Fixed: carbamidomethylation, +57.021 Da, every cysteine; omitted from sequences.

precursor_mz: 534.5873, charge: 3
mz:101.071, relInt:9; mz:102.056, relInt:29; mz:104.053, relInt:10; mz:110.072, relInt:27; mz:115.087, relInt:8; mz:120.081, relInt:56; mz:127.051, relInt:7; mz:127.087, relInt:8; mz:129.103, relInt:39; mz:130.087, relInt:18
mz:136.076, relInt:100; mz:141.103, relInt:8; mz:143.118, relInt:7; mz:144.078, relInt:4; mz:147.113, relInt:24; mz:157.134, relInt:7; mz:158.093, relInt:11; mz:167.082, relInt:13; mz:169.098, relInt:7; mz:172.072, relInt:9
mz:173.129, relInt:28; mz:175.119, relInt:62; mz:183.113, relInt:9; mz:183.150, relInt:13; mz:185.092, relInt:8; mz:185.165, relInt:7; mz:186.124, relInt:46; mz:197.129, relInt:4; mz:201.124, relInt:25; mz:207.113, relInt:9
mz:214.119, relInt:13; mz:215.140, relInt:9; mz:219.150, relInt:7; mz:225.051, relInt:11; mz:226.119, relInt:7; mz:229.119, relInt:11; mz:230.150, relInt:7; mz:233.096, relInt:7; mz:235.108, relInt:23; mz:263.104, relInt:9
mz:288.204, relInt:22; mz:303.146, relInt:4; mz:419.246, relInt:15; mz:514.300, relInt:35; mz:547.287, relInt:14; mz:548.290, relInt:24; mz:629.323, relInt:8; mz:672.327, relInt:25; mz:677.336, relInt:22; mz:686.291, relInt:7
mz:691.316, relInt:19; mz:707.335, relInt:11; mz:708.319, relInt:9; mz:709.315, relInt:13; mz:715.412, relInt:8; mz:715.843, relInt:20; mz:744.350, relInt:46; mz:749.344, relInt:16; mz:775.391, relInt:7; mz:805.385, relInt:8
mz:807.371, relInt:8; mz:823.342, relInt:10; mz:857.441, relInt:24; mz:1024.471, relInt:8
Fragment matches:
102.056	imm(E)
104.053	imm(M)
136.076	imm(Y)
144.078	a2
158.093	y1-NH3
172.072	b2
175.119	y1
288.204	y2
419.246	y3
548.290	y4
672.327	y10(2+)
677.336	y5
707.335	y11-NH3(2+)
715.843	y11(2+)
744.350	y12(2+)
1024.471	y8
Sequences that fit: {"NGSYRPSYEEMLR": "secure, 99%"}
Formula: C68H104N20O23S
Calculated monoisotopic mass: 1600.7304 Da
Precursor mass error: +6.0 ppm
Protein match: Acyl-CoA-binding domain-containing protein 4 (ACBD4, Q8NC06)
Protein positions: 29-41

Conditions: This sample is of Homo sapiens origin. Conditions of this sample: method: Q Exactive, LC-MS/MS. Proteins were digested with trypsin. The data were collected using HCD fragmentation.